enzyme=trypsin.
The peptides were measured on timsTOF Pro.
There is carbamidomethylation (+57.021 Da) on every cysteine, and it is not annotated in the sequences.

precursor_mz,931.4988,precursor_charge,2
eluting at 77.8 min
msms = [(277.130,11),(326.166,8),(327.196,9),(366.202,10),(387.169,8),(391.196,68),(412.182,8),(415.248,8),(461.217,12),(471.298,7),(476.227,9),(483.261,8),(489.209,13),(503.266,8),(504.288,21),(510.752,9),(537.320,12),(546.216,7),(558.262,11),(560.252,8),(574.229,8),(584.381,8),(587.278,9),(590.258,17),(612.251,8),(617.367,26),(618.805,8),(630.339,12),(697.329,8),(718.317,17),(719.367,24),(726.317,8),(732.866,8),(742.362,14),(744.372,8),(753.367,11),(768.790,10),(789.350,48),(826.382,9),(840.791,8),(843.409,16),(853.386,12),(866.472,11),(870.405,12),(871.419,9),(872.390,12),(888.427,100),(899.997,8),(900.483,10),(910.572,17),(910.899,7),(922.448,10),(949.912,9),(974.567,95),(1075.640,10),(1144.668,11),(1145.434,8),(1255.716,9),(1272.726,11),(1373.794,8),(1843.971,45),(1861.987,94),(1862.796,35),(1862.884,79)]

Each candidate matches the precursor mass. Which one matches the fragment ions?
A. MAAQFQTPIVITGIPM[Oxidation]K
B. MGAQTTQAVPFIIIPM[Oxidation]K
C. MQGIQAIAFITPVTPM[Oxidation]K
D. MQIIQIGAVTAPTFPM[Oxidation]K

Answer: B

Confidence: 99%
Ions assigned: y3 = 391.196, a5 = 461.217, b5 = 489.209, y4 = 504.288, y9 2+ = 537.320, b6 = 590.258, y5 = 617.367, b7 = 718.317, b8 = 789.350, b9-H2O = 870.405, b9 = 888.427, y8-CH4SO = 910.572, y8 = 974.567, y10 = 1144.668, y11-NH3 = 1255.716, y11 = 1272.726, y12 = 1373.794, p = 1861.987